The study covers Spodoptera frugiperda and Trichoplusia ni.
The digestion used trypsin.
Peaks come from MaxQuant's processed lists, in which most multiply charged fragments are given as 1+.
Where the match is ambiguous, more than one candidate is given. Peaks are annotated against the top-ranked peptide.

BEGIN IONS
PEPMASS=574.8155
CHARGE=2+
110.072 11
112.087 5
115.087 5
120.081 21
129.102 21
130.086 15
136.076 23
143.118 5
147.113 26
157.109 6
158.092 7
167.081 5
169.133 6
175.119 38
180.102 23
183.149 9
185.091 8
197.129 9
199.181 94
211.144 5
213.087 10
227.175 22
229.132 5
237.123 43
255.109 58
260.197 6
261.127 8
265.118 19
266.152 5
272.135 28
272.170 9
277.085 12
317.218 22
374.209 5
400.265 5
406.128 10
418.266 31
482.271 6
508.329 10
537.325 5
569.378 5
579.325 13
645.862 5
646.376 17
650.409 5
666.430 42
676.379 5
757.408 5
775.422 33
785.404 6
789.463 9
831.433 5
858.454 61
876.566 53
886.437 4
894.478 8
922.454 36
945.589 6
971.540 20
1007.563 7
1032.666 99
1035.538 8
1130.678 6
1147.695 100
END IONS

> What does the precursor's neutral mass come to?
The calculation (m/z − 1.00728) × 2 returns 1147.616 Da.

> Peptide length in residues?
Residues: 10.

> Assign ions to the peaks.
147.11 (y1 +K) | 260.20 (y2 +L) | 317.22 (y3 +G) | 418.27 (y4 +T) | 646.38 (y6 +EV) | 775.42 (y7 +E) | 922.45 (y8 +M[Oxidation]) | 1035.54 (y9 +L) | 227.18 (b2 +LL) | 374.21 (b3 +M[Oxidation]) | 129.10 (y1-H2O) | 130.09 (y1-NH3) | 757.41 (y7-H2O) | 858.45 (y8-CH4SO) | 971.54 (y9-CH4SO) | 199.18 (a2) | 406.13 (internal M[Oxidation]EE)

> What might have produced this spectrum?
LLM[Oxidation]EEVTGLK
Certainty: 0.99